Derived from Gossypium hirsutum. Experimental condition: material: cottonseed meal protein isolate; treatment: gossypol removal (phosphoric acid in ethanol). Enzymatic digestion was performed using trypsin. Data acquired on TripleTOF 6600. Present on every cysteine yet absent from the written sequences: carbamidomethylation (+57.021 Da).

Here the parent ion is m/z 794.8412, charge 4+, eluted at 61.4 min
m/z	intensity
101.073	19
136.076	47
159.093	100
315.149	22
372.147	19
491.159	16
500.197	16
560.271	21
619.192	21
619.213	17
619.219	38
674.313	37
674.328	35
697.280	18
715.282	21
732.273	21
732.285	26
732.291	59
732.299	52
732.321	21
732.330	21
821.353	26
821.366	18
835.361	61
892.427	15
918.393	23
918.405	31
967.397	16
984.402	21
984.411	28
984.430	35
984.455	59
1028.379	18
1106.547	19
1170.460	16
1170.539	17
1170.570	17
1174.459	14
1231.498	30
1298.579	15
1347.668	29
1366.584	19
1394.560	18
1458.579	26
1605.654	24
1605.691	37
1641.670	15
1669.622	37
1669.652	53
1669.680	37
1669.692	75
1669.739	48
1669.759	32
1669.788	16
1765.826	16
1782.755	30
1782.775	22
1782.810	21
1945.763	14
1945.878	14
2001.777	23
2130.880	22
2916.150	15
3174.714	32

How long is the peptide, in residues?
25 residues long.

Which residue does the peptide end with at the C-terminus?
Arginine, i.e. R.

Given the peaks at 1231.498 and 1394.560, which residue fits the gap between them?
The residue mass of tyrosine (Y) is 163.063, which matches the gap of 163.062.

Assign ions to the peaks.
136.076 -> Y immonium, 159.093 -> W immonium, 491.159 -> b4, 560.271 -> y5, 619.213 -> b5, 674.328 -> y6, 715.282 -> b6-NH3, 732.299 -> b6, 821.353 -> y7, 835.361 -> y13 2+, 918.393 -> b7, 967.397 -> y8-NH3, 984.411 -> y8, 1231.498 -> b10, 1298.579 -> y10, 1366.584 -> a11, 1394.560 -> b11, 1458.579 -> y11, 1605.691 -> y13-CH4SO, 1669.680 -> y13, 1782.775 -> y14, 2130.880 -> y17

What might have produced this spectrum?
SCQDQIWQQGYLPNCQWYM(+15.99)NEQAGR (almost certain)

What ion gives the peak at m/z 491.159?
m/z 491.159 is labelled b4, which refers to the first 4 residues (SCQD), charge 1+.

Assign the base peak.
Peak m/z 159.093 -> W immonium: the immonium ion of tryptophan.

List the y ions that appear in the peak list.
y5, y6, y7, y8, y10, y11, y13, y14 and y17.

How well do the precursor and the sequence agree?
The m/z calculates to 794.8406, so the error is +0.7 ppm.